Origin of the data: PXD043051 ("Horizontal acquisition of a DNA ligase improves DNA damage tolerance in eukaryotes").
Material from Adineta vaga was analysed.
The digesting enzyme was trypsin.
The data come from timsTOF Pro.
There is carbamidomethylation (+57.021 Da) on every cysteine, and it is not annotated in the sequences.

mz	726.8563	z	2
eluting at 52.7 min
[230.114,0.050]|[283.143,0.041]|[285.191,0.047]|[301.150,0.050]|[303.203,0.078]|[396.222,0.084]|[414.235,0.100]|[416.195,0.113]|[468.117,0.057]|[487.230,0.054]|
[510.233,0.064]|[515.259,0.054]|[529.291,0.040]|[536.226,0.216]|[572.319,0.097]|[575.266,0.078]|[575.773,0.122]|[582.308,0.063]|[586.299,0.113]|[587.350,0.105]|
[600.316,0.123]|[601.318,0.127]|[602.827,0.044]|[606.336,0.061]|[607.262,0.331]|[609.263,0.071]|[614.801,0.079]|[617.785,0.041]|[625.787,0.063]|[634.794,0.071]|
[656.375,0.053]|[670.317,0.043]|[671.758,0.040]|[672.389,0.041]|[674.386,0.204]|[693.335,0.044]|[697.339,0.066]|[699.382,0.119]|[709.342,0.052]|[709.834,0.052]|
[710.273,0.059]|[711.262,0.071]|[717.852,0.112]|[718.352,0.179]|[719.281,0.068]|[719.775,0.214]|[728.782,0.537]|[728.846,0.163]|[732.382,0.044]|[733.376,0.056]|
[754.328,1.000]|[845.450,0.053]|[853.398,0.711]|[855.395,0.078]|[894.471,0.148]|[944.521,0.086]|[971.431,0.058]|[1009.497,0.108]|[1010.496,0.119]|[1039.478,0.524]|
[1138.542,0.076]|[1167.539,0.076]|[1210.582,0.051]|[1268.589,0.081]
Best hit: IATQWVFACSNR
ID confidence: confident, 99%
Mods: only the fixed ones | Chemical formula: C64H97N19O18S | Monoisotopic mass: 1451.6980 Da | Error: +0.1 ppm | Explained intensity: 55% | Backbone bonds with an ion: 8 of 11 | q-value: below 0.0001 | Order not fixed by the main ion series: C9-R12
Peak annotations: 536.226 = y4, 607.262 = y5, 754.328 = y6, 853.398 = y7, 1039.478 = y8, 1167.539 = y9, 1268.589 = y10, 634.794 = y10(2+), 670.317 = y11(2+), 414.235 = b4, 600.316 = b5, 699.382 = b6, 575.266 = y9-18(2+), 625.787 = y10-18(2+), 396.222 = b4-18, 582.308 = b5-18, 572.319 = a5, 717.852 = p-18(2+), 718.352 = p-17(2+), 230.114 = internal TQ, 283.143 = internal ATQ-18, 301.150 = internal ATQ, 416.195 = internal TQW, 487.230 = internal ATQW, 515.259 = internal TQWV
Likely co-fragmented peptide: ELAEDGYSGLEIR/2 at m/z 726.36, with 587.350 = y5, 674.386 = y6, 894.471 = y8, 1009.497 = y9, 1138.542 = y10